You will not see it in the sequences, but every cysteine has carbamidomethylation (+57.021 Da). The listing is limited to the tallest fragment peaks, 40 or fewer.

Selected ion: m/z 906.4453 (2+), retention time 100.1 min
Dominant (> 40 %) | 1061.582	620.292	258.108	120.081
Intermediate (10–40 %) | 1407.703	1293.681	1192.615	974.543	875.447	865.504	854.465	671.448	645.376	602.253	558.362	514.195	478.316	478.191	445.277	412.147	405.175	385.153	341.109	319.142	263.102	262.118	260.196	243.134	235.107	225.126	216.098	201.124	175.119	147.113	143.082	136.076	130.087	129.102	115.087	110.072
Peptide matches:
* (carb)-VDFNTMSSTDLLNALK - firm
Modified residues: carbamylation on the N-terminus
Elemental formula: C77H126N20O28S
Precursor mass error: -0.6 ppm
Explained intensity: 66%
Measured neutral mass: 1810.876 Da
Marked peaks: 120.081 (F immonium); 1061.582 (y10); 258.108 (b2); 445.277 (y4); 147.113 (y1); 1192.615 (y11); 115.087 (a1); 129.102 (y1-H2O); 602.253 (b5-H2O); 143.082 (b1); 974.543 (y9); 235.107 (internal DF-CO); 1293.681 (y12); 216.098 (internal NT); 260.196 (y2); 130.087 (y1-NH3); 558.362 (y5); 262.118 (internal FN); 671.448 (y6); 1407.703 (y13); 478.191 (internal DFNT); 405.175 (b3); 263.102 (internal DF)

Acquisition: The sample derives from Homo sapiens. Recorded for this sample: material: liver tissue; method: LC-MS/MS, Q Exactive HF. For digestion, trypsin was used. Which fragmentation method? HCD.